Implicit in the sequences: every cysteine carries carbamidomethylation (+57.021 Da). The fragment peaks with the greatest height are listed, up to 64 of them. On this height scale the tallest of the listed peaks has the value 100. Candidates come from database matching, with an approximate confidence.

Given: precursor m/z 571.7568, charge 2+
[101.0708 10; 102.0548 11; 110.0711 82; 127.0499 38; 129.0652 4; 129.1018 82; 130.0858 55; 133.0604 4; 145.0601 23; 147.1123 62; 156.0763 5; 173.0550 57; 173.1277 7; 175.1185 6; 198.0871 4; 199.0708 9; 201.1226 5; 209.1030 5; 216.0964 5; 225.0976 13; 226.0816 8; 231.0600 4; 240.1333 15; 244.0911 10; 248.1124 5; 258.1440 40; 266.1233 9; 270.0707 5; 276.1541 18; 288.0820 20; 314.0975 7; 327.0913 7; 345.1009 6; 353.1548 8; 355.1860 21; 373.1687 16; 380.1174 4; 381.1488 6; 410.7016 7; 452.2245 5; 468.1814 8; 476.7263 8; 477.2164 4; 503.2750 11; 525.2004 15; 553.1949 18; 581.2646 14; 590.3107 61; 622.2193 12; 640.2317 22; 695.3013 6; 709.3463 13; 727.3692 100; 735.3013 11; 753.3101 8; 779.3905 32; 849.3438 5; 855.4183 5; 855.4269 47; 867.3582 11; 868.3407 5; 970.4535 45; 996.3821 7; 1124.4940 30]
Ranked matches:
#1 GN(deam)DGAHSINEK, 0.98
Chemical formula: C45H71N15O20 | Error: -0.8 ppm | Matched intensity: 82% | Cleavages seen: 9 of 10 | Protein: Metallodipeptidase (DASC09_003940, A0AAV5QEC6) | Protein positions: 447-457 | Stretches of unproven order: G1-N2
Identified fragments: 101.0708 (internal-GA-28), 102.0548 (imm E), 110.0711 (imm H), 129.0652 (internal-GA), 129.1018 (y1-18), 130.0858 (y1-17), 145.0601 (a2), 147.1123 (y1), 173.0550 (b2), 173.1277 (internal-SI-28), 201.1226 (internal-SI), 209.1030 (internal-AH), 216.0964 (internal-NE-28), 225.0976 (internal-HS), 226.0816 (internal-NE-18), 231.0600 (internal-N(deam)D), 244.0911 (internal-NE), 258.1440 (y2-18), 266.1233 (internal-GAH), 270.0707 (b3-18), 276.1541 (y2), 288.0820 (b3), 327.0913 (b4-18), 345.1009 (b4), 353.1548 (internal-GAHS), 355.1860 (y6-18(2+)), 373.1687 (y3-17), 381.1488 (internal-DGAH), 452.2245 (internal-HSIN), 476.7263 (y9-18(2+)), 477.2164 (y9-17(2+)), 503.2750 (y4), 525.2004 (a6), 553.1949 (b6), 590.3107 (y5), 622.2193 (b7-18), 640.2317 (b7), 727.3692 (y6), 735.3013 (b8-18), 753.3101 (b8), 849.3438 (b9-18), 855.4269 (y8), 867.3582 (b9), 970.4535 (y9), 996.3821 (b10)

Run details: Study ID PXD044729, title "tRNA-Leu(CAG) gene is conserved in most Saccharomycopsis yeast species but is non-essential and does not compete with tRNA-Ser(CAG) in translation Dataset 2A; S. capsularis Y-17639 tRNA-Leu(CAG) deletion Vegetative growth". Taxon: Saccharomycopsis capsularis. Recorded for this sample: strain: NRRL Y-17639; genotype: tRNA-Leu(CAG) deletion; material: cells; medium: YPD agar; time: 3 days vegetative growth. The protease here was trypsin. Instrument of acquisition: Q Exactive. Fragment m/z values are singly charged equivalents where a charge could be assigned, and as recorded otherwise.